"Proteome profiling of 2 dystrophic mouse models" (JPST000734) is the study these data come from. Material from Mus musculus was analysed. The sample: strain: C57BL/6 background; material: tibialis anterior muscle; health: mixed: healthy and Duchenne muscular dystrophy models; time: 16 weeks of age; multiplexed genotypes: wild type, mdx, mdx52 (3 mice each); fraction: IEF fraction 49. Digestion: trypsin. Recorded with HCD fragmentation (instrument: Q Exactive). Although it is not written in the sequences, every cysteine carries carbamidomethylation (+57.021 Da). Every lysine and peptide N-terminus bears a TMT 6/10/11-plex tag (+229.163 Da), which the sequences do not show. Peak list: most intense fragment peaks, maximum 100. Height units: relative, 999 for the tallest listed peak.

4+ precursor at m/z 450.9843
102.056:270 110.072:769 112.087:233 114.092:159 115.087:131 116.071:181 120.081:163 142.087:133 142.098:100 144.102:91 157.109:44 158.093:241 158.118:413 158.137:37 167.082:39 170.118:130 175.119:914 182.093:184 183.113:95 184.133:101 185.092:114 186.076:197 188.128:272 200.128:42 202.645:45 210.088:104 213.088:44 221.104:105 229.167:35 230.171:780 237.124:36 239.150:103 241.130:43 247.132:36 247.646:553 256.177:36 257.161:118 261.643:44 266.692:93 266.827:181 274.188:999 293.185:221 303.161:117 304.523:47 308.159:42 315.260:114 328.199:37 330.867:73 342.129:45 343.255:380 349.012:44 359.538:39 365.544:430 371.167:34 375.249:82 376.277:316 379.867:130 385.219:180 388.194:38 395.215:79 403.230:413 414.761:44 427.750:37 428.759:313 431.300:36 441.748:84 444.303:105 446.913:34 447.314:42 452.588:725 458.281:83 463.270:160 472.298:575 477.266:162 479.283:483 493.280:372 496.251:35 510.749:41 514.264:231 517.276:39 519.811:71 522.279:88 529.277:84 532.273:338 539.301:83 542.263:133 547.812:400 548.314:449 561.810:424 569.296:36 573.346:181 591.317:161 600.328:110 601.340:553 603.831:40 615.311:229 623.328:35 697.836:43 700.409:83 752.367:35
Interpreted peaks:
y(1) +R	175.119
y(2) +V	274.188
y(3) +E	403.230
y(4) +E	532.273
b(1) +L	343.255
b(2) +E	472.298
b(3) +E	601.340
b(4) +V	700.409
b(5)^2 +R	428.759
b(6)^2 +E	493.280
b(7)^2 +H	561.810
y(1)-H2O	157.109
y(1)-NH3	158.093
y(2)-H2O	256.177
y(2)-NH3	257.161
y(3)-H2O	385.219
y(4)-H2O	514.264
y(5)-CH4SO	615.311
y(6)-CH4SO	752.367
a(1)	315.260
a(2)	444.303
a(3)	573.346
internal VREH	522.279
E immonium	102.056
H immonium	110.072
R-NH3 immonium	112.087
cleaved tag	230.171
Best match: LEEVREHM[Oxidation]EEVR
Match confidence: very strong
Runners-up: n/a
Intensity explained: 49%
Bonds covered: 11 of 11
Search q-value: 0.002